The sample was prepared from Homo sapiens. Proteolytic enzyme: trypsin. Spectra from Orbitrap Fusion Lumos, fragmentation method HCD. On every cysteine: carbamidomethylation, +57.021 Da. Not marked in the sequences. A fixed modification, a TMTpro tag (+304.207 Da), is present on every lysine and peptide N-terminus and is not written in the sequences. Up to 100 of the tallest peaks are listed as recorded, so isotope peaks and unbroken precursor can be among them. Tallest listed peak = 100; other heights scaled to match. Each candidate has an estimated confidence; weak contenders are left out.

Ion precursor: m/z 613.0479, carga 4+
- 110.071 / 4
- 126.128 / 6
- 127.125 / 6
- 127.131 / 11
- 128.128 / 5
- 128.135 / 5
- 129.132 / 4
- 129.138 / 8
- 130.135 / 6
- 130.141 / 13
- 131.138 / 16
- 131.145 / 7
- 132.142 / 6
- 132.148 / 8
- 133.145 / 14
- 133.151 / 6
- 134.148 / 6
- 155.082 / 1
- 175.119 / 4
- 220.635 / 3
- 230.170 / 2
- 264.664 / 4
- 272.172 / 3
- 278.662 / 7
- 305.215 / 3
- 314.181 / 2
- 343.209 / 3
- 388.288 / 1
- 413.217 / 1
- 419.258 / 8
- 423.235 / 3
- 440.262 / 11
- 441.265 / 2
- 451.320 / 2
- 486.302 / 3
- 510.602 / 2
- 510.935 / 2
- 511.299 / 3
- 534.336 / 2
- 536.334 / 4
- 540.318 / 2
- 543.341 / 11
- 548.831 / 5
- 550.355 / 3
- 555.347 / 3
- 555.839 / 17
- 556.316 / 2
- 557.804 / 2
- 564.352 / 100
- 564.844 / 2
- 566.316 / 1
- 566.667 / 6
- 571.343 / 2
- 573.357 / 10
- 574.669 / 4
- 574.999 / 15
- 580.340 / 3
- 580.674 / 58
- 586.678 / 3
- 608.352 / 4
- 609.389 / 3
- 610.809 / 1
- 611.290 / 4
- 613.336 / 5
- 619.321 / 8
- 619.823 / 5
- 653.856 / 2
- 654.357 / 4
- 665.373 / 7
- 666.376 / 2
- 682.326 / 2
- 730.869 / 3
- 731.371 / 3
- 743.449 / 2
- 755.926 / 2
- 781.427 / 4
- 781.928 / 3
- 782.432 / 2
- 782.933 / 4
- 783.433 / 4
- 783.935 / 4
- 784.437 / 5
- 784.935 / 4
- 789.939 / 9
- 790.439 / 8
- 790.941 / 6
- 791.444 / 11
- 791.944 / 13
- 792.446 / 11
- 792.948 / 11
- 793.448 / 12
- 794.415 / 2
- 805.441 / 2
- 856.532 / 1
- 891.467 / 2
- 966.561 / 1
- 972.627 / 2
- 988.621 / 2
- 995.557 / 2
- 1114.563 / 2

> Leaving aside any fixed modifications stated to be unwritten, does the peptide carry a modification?
Yes, list phosphorylation on S12.

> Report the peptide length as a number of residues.
Length: 21 residues.

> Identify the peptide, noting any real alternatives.
NHAGGQRPDPGS[Phospho]PEGPAPPAR
Estimated probability: 0.99

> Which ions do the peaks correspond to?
[(110.071, "immonium H"), (126.128, "reporter ion"), (127.125, "reporter ion"), (127.131, "reporter ion"), (128.128, "reporter ion"), (128.135, "reporter ion"), (129.132, "reporter ion"), (129.138, "reporter ion"), (130.135, "reporter ion"), (130.141, "reporter ion"), (131.138, "reporter ion"), (131.145, "reporter ion"), (132.142, "reporter ion"), (132.148, "reporter ion"), (133.145, "reporter ion"), (133.151, "reporter ion"), (134.148, "reporter ion"), (175.119, "y1"), (220.635, "y4++"), (278.662, "b2++"), (305.215, "intact tag"), (314.181, "b3++"), (343.209, "y3"), (413.217, "b9+++"), (419.258, "b1"), (423.235, "y4-NH3"), (440.262, "y4"), (441.265, "y4 13C"), (511.299, "y5"), (556.316, "b2"), (608.352, "y6"), (610.809, "b9-NH3++"), (619.321, "b9++"), (619.823, "b9++ 13C"), (665.373, "y7"), (666.376, "y7 13C"), (730.869, "b12-H3PO4++"), (731.371, "b12-H3PO4++ 13C"), (794.415, "y8"), (891.467, "y9"), (1114.563, "y12-H3PO4")]

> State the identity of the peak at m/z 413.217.
m/z 413.217 represents b9+++, namely the first 9 residues (NHAGGQRPD), charge 3+.

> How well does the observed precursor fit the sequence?
Error +0.2 ppm vs. calculated m/z 613.0478.